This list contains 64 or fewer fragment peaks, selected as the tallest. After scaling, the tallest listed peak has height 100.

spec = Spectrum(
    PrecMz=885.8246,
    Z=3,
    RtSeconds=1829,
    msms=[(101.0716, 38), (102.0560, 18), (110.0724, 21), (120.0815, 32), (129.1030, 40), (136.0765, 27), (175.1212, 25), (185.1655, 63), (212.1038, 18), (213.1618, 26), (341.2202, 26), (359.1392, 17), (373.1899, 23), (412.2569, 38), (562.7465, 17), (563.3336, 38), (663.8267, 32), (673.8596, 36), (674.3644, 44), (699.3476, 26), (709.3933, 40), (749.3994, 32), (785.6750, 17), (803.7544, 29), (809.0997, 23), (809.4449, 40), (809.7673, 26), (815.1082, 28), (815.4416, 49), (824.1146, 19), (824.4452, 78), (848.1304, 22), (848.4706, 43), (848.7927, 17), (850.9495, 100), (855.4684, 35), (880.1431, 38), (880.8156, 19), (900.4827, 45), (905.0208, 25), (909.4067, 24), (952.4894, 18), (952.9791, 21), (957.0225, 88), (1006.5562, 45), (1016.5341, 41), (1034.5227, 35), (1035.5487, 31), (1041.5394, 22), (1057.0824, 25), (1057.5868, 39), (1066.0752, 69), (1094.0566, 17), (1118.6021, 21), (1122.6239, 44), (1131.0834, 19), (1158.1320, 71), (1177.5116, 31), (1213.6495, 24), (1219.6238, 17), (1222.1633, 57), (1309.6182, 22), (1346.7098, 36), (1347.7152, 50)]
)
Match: LVQALVKRPSLTGEEGEVADFLQR (prob. 90%)
Elemental formula: C117H195N33O37; Share of listed intensity explained: 43%; Cleavages seen: 12 of 23; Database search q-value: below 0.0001; Protein: Peptidase M20 (DEACI_1360, A0A8S0WFG8); Position in protein: 11-34; Order taken from the database: R8-E15, G16-E17, A19-D20, F21-Q23
Fragment assignments:
y21++ 1158.13
y19++ 1066.08
a2 185.17
y22++ 1222.16
y22+++ M+1 815.44
y20++ 1122.62
y7 848.47
y18++ 1016.53
y19-H2O++ M+1 1057.59
b4 412.26
p-NH3+++ 880.14
y4 563.33
immonium Q 101.07
y9 1034.52
immonium F 120.08
y6 749.40
y22+++ 815.11
b3 341.22
b2 213.16
y19-H2O++ 1057.08
y1 175.12
y22-NH3++ 1213.65
y23+++ 848.13
immonium E 102.06
y17++ 952.49

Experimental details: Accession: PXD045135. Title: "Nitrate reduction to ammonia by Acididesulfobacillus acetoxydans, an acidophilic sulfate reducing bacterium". The sample under study is from Acididesulfobacillus acetoxydans. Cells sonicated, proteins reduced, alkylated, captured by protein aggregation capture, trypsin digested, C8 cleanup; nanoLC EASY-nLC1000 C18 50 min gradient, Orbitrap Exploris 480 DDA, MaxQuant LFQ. Experimental condition: strain: DSM 29876; material: cells; medium: anoxic basal medium with glycerol and yeast extract; time: mid-exponential phase; treatment: sulfate as electron acceptor (20 mM sulfate). The proteins were cleaved with trypsin. MS instrument: Orbitrap Exploris 480 | fragmentation: HCD.